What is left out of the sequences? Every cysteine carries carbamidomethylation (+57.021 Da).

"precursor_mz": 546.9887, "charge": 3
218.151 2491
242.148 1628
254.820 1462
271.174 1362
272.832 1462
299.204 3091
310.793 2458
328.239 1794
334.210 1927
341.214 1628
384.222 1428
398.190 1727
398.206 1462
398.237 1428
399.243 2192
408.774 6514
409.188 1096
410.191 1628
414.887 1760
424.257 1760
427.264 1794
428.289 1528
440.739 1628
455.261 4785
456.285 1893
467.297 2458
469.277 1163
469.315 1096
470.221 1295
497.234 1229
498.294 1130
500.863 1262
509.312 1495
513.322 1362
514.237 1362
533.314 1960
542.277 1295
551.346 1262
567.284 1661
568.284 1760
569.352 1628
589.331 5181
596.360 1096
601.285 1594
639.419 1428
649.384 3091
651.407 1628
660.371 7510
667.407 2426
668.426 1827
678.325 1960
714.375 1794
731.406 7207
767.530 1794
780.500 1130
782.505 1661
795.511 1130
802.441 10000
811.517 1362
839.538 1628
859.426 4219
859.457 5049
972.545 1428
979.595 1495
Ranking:
1. VGAVVGALLGAAAGSNLAK | highly likely
PTMs: none
Calculated mass: 1637.9465 Da
Mass error: -1.3 ppm
Bonds covered: 7 of 18
Species: Caulobacter vibrioides
Termini: one end was not made by the enzyme
Order not shown by the fragments: V1-L8, G14-L17, A18-K19
Peak assignments: [(218.151, "y2"), (242.148, "internal-GAL"), (427.264, "y4-H2O"), (589.331, "y6"), (639.419, "a8"), (660.371, "y7"), (667.407, "b8"), (714.375, "y8-NH3"), (731.406, "y8"), (780.500, "b9"), (802.441, "y9"), (859.457, "y10"), (972.545, "y11"), (979.595, "b12")]

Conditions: The sample was obtained from Caulobacter vibrioides NA1000. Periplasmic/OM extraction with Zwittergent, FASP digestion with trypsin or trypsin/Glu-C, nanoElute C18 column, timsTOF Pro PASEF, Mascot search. Sample conditions: strain: NA1000; medium: PYE. The proteins underwent trypsin digestion. Acquired on timsTOF Pro.